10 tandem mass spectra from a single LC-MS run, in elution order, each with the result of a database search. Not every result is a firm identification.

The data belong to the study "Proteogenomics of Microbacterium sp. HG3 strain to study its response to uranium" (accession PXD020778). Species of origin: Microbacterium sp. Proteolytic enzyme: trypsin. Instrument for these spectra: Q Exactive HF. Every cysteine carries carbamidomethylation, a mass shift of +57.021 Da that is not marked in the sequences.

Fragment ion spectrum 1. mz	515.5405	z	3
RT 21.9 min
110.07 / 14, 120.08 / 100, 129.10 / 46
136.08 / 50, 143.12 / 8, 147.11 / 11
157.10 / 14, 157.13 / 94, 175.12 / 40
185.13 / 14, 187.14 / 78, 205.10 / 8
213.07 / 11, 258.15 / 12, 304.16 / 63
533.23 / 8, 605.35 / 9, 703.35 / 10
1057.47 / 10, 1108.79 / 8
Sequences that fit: none found

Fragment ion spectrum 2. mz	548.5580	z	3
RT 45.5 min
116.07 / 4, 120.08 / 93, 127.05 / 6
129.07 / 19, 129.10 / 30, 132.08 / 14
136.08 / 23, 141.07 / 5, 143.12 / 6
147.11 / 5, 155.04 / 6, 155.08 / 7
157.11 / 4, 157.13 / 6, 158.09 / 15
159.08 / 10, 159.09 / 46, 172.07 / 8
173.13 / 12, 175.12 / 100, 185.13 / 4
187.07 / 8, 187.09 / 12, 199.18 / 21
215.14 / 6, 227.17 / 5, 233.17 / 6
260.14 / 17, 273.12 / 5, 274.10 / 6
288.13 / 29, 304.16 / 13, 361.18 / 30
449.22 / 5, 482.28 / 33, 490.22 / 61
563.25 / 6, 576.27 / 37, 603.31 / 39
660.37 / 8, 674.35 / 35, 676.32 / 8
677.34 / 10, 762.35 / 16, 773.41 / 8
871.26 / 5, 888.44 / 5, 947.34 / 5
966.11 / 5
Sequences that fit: none found

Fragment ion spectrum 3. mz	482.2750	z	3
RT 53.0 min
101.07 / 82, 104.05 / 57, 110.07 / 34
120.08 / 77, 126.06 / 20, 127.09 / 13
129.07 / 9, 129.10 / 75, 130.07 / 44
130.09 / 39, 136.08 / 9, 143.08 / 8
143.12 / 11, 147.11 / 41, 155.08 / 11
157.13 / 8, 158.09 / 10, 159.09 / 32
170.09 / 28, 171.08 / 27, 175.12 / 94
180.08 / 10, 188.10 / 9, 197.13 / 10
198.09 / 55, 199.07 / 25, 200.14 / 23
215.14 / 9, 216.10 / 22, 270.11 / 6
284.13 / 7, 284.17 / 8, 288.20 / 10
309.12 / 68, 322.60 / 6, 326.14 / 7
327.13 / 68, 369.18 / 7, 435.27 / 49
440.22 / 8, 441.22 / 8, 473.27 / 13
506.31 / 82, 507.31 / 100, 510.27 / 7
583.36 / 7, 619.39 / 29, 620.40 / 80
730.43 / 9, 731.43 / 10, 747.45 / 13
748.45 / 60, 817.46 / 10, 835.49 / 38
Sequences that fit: no confident match

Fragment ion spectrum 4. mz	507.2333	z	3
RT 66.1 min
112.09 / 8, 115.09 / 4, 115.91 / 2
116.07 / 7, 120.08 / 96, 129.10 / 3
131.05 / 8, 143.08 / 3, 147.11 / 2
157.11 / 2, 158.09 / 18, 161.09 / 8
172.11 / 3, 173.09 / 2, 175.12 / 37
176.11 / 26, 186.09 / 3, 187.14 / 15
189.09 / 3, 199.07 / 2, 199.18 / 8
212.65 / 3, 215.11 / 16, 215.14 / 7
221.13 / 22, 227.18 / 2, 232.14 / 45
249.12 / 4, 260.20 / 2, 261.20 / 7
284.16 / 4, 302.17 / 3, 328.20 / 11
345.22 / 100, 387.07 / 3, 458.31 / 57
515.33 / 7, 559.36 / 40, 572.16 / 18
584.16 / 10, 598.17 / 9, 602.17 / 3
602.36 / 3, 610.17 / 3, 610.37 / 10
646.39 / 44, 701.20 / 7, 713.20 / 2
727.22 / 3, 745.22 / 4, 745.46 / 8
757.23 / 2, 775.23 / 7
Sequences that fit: no peptide assigned

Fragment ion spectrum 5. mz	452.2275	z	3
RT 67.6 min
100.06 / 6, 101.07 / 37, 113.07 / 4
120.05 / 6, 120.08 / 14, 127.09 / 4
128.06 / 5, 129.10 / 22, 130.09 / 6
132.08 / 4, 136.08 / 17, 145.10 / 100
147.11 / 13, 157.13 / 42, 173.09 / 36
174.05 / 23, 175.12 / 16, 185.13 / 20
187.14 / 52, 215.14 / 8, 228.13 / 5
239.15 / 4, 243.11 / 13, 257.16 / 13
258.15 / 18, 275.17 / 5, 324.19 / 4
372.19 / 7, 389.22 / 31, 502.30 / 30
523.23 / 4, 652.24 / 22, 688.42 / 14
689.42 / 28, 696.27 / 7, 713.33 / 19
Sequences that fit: no confident match

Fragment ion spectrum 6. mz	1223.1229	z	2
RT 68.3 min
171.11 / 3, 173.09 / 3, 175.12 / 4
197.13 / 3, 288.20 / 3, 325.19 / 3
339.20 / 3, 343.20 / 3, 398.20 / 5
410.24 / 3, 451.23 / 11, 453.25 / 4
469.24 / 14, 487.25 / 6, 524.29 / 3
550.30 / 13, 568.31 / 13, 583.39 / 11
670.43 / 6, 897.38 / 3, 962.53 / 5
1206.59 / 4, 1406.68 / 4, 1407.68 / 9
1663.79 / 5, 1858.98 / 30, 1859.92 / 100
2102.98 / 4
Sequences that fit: no peptide assigned
A peptide near this m/z would explain some peaks: AVATGSVPVQQAEEDEYSPVVIR/2 at m/z 1222.62, with 171.11 is b2 | 175.12 is y1 | 288.20 is y2 | 487.25 is b6 | 583.39 is y5 | 670.43 is y6 | 962.53 is y8 | 1406.68 is y12

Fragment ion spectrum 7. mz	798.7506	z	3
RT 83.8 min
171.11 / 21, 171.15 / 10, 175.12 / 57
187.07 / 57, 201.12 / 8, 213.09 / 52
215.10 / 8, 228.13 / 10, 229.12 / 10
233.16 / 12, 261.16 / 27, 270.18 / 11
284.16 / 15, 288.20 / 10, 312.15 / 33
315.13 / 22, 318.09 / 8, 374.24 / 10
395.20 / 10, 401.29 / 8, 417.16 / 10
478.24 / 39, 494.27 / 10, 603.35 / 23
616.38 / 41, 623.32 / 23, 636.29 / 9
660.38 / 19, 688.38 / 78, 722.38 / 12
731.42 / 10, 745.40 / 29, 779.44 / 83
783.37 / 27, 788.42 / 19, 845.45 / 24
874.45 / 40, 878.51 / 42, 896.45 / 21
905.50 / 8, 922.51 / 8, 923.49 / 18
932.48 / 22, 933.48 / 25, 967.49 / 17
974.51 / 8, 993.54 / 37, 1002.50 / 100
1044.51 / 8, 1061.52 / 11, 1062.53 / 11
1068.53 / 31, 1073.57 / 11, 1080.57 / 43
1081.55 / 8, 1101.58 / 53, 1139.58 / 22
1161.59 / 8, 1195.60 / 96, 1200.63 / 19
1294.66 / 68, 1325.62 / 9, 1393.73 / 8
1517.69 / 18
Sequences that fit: none found
A peptide near this m/z would explain some peaks: FLVQGTLYPDVVESGGGAGTANIK/3 at m/z 798.42, with 261.16 is b2 | 374.24 is y3 | 603.35 is y6 | 788.42 is y9 | 845.45 is y10 | 922.51 is b8 | 932.48 is y11 | 1061.52 is y12

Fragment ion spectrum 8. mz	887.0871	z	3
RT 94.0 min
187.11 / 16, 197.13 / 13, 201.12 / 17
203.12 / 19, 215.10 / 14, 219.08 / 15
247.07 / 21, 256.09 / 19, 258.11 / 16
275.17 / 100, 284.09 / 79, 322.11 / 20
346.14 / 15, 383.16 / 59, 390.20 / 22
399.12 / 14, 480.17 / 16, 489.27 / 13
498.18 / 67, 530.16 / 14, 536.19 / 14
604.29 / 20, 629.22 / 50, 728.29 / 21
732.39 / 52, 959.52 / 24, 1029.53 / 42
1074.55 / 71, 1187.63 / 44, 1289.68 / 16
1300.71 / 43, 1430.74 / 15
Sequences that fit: no confident match

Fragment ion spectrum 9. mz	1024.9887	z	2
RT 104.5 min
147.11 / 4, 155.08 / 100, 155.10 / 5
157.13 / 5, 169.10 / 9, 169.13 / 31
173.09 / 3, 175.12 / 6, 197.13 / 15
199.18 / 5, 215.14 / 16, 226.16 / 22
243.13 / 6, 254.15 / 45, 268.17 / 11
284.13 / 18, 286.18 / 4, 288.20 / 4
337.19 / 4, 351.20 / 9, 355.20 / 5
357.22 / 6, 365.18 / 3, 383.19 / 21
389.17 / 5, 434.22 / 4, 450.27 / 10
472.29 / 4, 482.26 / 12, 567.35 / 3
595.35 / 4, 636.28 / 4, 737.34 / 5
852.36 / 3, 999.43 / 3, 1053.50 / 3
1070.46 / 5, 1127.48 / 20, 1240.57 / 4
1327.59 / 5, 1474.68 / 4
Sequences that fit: not identified

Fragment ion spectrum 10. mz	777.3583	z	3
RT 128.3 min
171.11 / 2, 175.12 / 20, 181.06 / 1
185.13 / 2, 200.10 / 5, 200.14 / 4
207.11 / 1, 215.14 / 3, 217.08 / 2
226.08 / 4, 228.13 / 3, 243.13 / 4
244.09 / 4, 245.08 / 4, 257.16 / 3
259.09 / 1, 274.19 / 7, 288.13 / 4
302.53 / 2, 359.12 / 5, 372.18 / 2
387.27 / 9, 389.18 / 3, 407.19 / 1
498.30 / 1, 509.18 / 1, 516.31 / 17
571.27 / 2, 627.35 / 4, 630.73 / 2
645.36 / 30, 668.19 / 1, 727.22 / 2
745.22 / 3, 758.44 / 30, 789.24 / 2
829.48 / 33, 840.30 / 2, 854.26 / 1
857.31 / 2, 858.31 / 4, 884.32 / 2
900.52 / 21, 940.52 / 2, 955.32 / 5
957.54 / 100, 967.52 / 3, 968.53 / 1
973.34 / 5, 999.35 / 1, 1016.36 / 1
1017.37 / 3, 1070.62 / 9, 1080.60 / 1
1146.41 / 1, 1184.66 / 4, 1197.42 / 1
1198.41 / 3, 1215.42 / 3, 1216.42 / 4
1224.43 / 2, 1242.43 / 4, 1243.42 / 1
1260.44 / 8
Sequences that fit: no confident match